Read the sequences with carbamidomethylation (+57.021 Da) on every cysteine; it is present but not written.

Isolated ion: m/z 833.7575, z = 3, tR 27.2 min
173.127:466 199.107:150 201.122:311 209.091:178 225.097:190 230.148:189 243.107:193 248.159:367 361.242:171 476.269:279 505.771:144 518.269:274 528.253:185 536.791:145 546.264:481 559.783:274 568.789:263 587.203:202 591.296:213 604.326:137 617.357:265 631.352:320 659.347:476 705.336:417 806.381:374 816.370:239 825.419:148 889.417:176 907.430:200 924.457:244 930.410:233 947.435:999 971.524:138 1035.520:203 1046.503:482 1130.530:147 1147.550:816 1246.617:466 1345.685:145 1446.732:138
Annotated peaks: 248.159 [y2 +TK] | 361.242 [y3 +L] | 476.269 [y4 +D] | 591.296 [y5 +D] | 705.336 [y6 +N] | 947.435 [y8 +NQ] | 1046.503 [y9 +V] | 1147.550 [y10 +T] | 1246.617 [y11 +V] | 1345.685 [y12 +V] | 1446.732 [y13 +T] | 230.148 [y2-H2O] | 816.370 [y7-NH3] | 930.410 [y8-NH3] | 1130.530 [y10-NH3] | 209.091 [b2-H2O] | 546.264 [b5-H2O] | 659.347 [b6-H2O] | 806.381 [b7-H2O] | 907.430 [b8-H2O] | 1035.520 [b9-H2O] | 518.269 [b9-H2O++] | 568.789 [b10-H2O++] | 825.419 [b15-NH3++] | 199.107 [a2] | 173.127 [int(IS-CO)] | 201.122 [int(IS)] | 225.097 [int(SH)] | 243.107 [int(NQ)]
Possible peptides:
1) EPISHIM[Oxidation]TKTVVTVNQNDDLTK [0.99]
Modified residues: oxidation on M7
Calculated monoisotopic mass: 2498.2687 Da
Error: -7.2 ppm
Intensity explained: 81%
Bond coverage: 11 of 21
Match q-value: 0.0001
Source protein: CBS domain containing protein (Fjoh_1068, A5FL09)
Position in protein: 5-26
Neutral mass: 2498.251 Da
Residues the ladder does not order: E1-K9, N15-Q16, T21-K22

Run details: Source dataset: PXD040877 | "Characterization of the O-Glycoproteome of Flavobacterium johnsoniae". The biological material was derived from Flavobacterium johnsoniae UW101. Sample conditions: strain: UW101; material: soluble fraction; extract: SDS-PAGE gel bands, trypsin digest. Cleavage enzyme: trypsin. The measurements were made on Orbitrap Fusion Lumos.